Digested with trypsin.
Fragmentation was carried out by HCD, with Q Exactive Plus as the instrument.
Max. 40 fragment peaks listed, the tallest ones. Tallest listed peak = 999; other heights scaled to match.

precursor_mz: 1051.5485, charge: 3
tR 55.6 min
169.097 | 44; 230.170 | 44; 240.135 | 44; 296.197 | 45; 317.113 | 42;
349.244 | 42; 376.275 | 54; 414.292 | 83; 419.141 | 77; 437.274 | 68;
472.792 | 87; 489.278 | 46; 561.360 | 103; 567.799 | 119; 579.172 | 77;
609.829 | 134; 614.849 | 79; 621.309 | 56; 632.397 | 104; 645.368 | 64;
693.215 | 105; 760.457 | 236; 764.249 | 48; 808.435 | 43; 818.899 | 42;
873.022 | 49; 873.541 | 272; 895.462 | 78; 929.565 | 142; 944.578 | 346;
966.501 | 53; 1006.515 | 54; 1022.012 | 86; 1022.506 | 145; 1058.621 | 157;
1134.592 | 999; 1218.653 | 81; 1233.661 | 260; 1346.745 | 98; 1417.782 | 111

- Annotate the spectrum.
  {"y(5)": 489.278, "y(7) +GV": 645.368, "y(8) +Y": 808.435, "y(9) +S": 895.462, "y(10) +A": 966.501, "y(12) +PA": 1134.592, "y(12)²⁺": 567.799, "y(13) +V": 1233.661, "y(14) +I": 1346.745, "y(15) +A": 1417.782, "b(2) +[TMT6plex]-AL": 414.292, "b(3) +F": 561.360, "b(4) +A": 632.397, "b(5) +Q": 760.457, "b(6) +L": 873.541, "b(7) +A": 944.578, "b(8) +N": 1058.621, "b(9) +C[Carbamidomethyl]": 1218.653, "int. PA": 169.097, "int. PAA": 240.135, "int. TSDD": 419.141, "whole tag": 230.170}

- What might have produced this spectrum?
  1. [TMT6plex]-ALFAQLANC[Carbamidomethyl]TSDDVAIVPAASYGVATAAR	high

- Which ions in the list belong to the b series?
  b2, b3, b4, b5, b6, b7, b8 and b9.

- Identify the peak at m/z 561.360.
  It is b(3) at m/z 561.360: the first 3 residues (ALF), charge 1+.

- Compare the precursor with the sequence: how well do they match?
  We calculate m/z 1051.5464, so the error is +2.0 ppm.